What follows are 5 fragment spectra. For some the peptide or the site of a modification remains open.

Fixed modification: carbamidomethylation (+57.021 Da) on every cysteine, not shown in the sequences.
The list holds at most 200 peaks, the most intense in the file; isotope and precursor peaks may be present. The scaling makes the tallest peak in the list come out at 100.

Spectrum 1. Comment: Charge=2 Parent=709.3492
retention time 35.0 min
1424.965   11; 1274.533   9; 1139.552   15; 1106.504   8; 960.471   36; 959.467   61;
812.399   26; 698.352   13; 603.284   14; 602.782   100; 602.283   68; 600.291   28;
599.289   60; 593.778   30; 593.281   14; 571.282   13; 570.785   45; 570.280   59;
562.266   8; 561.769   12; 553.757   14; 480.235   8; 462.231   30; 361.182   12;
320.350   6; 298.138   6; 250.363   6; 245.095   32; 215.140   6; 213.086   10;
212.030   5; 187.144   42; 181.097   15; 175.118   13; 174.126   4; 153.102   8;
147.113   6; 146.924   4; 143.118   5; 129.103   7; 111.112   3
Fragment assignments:
175.118 → y1
187.144 → a2
215.140 → b2
245.095 → PM[Oxidation] internal
361.182 → y3
462.231 → y4
480.235 → y8²⁺
553.757 → y9²⁺
570.280 → y10-CH4SO²⁺
570.785 → y10-CH4SO²⁺+i
571.282 → y10-CH4SO²⁺+2i
593.281 → y10-H2O²⁺
599.289 → y5
600.291 → y5+i
602.283 → y10²⁺
602.782 → y10²⁺+i
603.284 → y10²⁺+2i
698.352 → y6
812.399 → y7
959.467 → y8
960.471 → y8+i
1106.504 → y9
1139.552 → y10-CH4SO
Best match: TLPM[Oxidation]FNVHTGER
Probability correct: 99%
Chemical formula: C61H96N18O19S; Theoretical neutral mass: 1416.6820 Da; Precursor mass error: +1.3 ppm; Protein's organism: Homo sapiens

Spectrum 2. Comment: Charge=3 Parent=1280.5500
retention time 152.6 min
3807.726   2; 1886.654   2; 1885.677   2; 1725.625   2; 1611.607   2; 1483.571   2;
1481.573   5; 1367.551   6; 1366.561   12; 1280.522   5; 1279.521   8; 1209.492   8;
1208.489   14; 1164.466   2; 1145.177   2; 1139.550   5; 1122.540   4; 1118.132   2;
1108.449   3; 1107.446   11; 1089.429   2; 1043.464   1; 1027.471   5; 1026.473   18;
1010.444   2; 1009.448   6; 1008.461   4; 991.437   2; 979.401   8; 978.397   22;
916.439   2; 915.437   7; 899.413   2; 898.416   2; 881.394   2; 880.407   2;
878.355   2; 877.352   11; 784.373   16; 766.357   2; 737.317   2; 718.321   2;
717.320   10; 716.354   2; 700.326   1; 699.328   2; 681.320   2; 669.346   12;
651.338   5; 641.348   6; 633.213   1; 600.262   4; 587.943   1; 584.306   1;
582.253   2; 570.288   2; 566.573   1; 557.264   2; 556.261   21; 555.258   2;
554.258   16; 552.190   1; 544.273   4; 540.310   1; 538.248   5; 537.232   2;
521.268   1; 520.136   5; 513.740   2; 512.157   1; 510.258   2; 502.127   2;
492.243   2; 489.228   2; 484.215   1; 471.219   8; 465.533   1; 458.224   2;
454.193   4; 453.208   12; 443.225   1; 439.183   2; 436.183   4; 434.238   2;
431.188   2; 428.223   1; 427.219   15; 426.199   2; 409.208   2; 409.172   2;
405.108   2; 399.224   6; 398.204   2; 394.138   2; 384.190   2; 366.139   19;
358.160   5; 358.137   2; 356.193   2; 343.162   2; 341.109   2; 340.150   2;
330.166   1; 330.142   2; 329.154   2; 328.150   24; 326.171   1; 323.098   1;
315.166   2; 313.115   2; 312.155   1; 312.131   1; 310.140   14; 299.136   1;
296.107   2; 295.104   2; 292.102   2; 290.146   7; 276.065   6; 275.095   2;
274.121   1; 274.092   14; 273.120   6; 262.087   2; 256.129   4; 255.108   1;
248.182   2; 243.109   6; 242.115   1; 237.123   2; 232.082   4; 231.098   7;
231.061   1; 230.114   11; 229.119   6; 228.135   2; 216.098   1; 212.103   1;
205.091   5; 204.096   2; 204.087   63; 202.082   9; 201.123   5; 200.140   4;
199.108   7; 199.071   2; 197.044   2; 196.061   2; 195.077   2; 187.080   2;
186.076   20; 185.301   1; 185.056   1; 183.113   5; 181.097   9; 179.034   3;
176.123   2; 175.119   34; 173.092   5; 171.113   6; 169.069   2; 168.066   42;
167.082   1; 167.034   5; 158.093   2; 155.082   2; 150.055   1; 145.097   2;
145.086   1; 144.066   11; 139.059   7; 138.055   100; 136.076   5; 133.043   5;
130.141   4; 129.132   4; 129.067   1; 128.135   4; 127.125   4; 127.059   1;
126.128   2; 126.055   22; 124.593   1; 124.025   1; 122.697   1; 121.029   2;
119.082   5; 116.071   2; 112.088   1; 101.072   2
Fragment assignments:
101.072 → imm Q
112.088 → imm R-NH3
133.043 → imm C(cam)
136.076 → imm Y
145.097 → TA-CO internal
155.082 → TA-H2O internal
158.093 → y1-NH3
171.113 → a2
173.092 → TA internal
175.119 → y1
176.123 → y1+i
181.097 → b2-H2O
183.113 → VT-H2O internal
199.108 → b2
201.123 → VT internal
212.103 → TQ-H2O internal
216.098 → QS internal
229.119 → EV internal
230.114 → TQ internal
231.098 → TE internal
243.109 → NQ internal
262.087 → TC internal
273.120 → y2-NH3
274.121 → IC internal
276.065 → CD internal
290.146 → y2
310.140 → b3-H2O
312.155 → TEV-H2O internal
328.150 → b3
329.154 → b3+i
330.166 → TEV internal
340.150 → EVE-H2O internal
343.162 → LDN internal
356.193 → NQI internal
358.137 → DNQ internal
358.160 → EVE internal
399.224 → a4
405.108 → CDE internal
409.208 → b4-H2O
427.219 → b4
428.223 → b4+i
436.183 → y3-NH3
439.183 → y6²⁺
453.208 → y3
471.219 → LDNQ internal
520.136 → CDED internal
537.232 → y4-NH3
538.248 → b5-H2O
554.258 → y4
555.258 → y4+i
556.261 → b5
557.264 → b5+i
641.348 → a6
651.338 → b6-H2O
669.346 → b6
717.320 → y5
718.321 → y5+i
766.357 → b7-H2O
784.373 → b7
877.352 → y6
878.355 → y6+i
880.407 → b8-H2O
881.394 → b8-NH3
898.416 → b8
899.413 → b8+i
978.397 → y7
979.401 → y7+i
1008.461 → b9-H2O
1009.448 → b9-NH3
1010.444 → b9-NH3+i
1026.473 → b9
1027.471 → b9+i
1089.429 → y8-H2O
1107.446 → y8
1108.449 → y8+i
1122.540 → b10-NH3
1139.550 → b10
1208.489 → y9
1209.492 → y9+i
1366.561 → y11
1481.573 → y12
1885.677 → y15
Best match: PTEVELDNQIVTATQSN[Deamidated]ICDEDSATETCYTYDR
Probability correct: 55%
Other possibilities: PTEVELDNQIVTATQ[Deamidated]SNICDEDSATETCYTYDR (prob. 35%); PTEVELDNQIVTATQSNICDEDSATETCYTYDR at M+1 (prob. 5%)
Protein's organism: Homo sapiens

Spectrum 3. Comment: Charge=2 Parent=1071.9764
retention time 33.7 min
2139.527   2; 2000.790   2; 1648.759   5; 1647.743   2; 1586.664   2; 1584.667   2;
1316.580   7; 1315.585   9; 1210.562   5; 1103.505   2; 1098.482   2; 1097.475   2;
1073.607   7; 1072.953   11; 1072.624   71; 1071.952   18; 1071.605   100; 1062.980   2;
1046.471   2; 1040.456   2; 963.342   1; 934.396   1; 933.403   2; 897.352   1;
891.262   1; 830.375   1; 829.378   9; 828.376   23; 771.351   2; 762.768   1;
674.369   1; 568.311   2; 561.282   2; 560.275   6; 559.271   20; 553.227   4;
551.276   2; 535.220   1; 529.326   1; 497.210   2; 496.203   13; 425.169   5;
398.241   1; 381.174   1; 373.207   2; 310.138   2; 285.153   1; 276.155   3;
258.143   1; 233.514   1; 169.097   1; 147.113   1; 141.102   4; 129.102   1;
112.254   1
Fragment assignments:
129.102 → y1-H2O
141.102 → a2
147.113 → y1
169.097 → b2
258.143 → y2-H2O
276.155 → y2
310.138 → PPD internal
381.174 → b4
425.169 → PPDD internal
496.203 → b5
497.210 → b5+i
535.220 → b6-H2O
553.227 → b6
559.271 → y5
560.275 → y5+i
561.282 → y5+2i
771.351 → y7
828.376 → y8
829.378 → y8+i
830.375 → y8+2i
933.403 → b10
1040.456 → y10
1046.471 → b11
1062.980 → precursor-H2O²⁺
1097.475 → y11
1098.482 → y11+i
1103.505 → b12
1210.562 → y12
1315.585 → b14
1316.580 → b14+i
1584.667 → b17
1647.743 → y17
Best match: APPDDGPPGELGPDGPDGPEEK
Probability correct: 99%
Chemical formula: C91H135N23O37; Theoretical neutral mass: 2141.9389 Da; Precursor mass error: -0.3 ppm; Protein's organism: Homo sapiens

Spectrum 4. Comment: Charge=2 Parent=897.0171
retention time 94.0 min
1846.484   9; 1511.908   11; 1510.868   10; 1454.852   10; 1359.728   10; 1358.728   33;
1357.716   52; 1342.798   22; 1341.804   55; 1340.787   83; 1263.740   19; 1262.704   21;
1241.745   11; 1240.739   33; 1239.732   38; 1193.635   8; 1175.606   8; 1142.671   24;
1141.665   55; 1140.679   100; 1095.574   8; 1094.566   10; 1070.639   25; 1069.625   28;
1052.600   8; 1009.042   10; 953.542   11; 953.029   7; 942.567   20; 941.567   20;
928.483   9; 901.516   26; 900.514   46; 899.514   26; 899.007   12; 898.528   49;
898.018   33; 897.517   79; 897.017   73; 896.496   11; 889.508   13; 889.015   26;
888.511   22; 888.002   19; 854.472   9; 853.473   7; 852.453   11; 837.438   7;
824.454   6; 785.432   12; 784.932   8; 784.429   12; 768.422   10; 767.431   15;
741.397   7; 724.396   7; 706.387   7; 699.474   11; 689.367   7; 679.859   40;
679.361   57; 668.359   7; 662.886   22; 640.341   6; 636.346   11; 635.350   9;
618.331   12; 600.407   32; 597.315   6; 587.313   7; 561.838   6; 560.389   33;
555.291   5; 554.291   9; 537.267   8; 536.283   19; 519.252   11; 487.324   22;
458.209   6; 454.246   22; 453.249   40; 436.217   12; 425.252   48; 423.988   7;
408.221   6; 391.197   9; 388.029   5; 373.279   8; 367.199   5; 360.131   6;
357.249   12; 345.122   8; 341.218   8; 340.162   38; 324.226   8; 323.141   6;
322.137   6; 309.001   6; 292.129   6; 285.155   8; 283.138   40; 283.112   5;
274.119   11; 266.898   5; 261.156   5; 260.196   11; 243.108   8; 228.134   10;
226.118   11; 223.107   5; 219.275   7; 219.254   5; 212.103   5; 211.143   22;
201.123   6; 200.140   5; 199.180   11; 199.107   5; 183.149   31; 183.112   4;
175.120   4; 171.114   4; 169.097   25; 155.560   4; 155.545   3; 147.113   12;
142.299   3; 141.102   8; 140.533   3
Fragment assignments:
141.102 → a2
147.113 → y1
169.097 → b2
171.114 → GL internal
183.112 → TV-H2O internal
200.140 → QV-CO internal
201.123 → TV internal
228.134 → QV internal
243.108 → QN internal
260.196 → y2
283.138 → b3
285.155 → NGL internal
340.162 → b4
341.218 → QVL internal
373.279 → y3
425.252 → a5
436.217 → b5-NH3
453.249 → b5
487.324 → y4
536.283 → b6-H2O
537.267 → b6-NH3
554.291 → b6
555.291 → b6+i
600.407 → y5
635.350 → b7-H2O
636.346 → b7-NH3
699.474 → y6
706.387 → b8-H2O
724.396 → b8
852.453 → b9
888.002 → precursor-H2O²⁺
888.511 → precursor-H2O²⁺+i
889.015 → precursor-H2O²⁺+2i
897.017 → precursor²⁺
897.517 → precursor²⁺+i
898.018 → precursor²⁺+2i
898.528 → precursor²⁺+3i
941.567 → y8
942.567 → y8+i
1052.600 → y9-NH3
1069.625 → y9
1094.566 → b11
1095.574 → b11+i
1140.679 → y10
1175.606 → b12-H2O
1193.635 → b12
1239.732 → y11
1240.739 → y11+i
1241.745 → y11+2i
1340.787 → y12
1510.868 → y14
Best match: PANGLTVAQNQVLNLIK
Probability correct: 99%
Chemical formula: C79H137N23O24; Theoretical neutral mass: 1792.0207 Da; Precursor mass error: -0.6 ppm; Protein's organism: Homo sapiens

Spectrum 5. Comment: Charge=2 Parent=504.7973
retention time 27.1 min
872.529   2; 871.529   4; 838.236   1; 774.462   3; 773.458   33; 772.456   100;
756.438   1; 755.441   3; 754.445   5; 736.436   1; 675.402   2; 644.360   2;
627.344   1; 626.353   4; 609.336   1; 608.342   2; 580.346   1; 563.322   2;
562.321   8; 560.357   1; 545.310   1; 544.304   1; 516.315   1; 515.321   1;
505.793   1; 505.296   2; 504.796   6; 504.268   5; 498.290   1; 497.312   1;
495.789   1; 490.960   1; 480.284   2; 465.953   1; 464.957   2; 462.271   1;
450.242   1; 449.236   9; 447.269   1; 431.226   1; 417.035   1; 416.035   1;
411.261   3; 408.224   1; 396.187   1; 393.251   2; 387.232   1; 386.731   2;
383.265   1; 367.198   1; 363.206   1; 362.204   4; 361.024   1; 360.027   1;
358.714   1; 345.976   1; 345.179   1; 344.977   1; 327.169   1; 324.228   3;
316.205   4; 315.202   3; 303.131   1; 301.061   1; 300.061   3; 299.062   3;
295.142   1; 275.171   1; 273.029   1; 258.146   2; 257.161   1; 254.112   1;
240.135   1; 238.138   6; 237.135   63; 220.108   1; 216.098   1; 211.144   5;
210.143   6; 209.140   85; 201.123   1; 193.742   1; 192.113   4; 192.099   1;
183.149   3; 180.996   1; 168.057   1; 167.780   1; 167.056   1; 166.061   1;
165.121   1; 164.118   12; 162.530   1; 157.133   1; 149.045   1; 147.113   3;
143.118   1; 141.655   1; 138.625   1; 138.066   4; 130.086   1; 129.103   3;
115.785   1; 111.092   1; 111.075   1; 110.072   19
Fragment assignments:
110.072 → imm H
111.075 → imm H+i
129.103 → y1-H2O
130.086 → y1-NH3
147.113 → y1
183.149 → PL-CO internal
201.123 → LS internal
209.140 → a2
210.143 → a2+i
211.144 → PL internal
216.098 → SQ internal
237.135 → b2
238.138 → b2+i
257.161 → y2-H2O
258.146 → y2-NH3
275.171 → y2
303.131 → SSQ internal
324.228 → PLL internal
345.179 → y3-NH3
362.204 → y3
363.206 → y3+i
386.731 → y7²⁺
387.232 → y7²⁺+i
411.261 → PLLS internal
431.226 → y4-H2O
447.269 → b4
449.236 → y4
450.242 → y4+i
495.789 → precursor-H2O²⁺
498.290 → PLLSS internal
504.796 → precursor²⁺
505.296 → precursor²⁺+i
505.793 → precursor²⁺+2i
544.304 → y5-H2O
545.310 → y5-H2O+i
560.357 → b5
562.321 → y5
563.322 → y5+i
626.353 → PLLSSQ internal
675.402 → y6
754.445 → y7-H2O
772.456 → y7
773.458 → y7+i
774.462 → y7+2i
871.529 → y8
872.529 → y8+i
Best match: HVPLLSSQK
Probability correct: 99%
Chemical formula: C45H77N13O13; Theoretical neutral mass: 1007.5764 Da; Precursor mass error: +3.6 ppm; Protein's organism: Homo sapiens

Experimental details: Species sampled: Homo sapiens. Fragmented by HCD.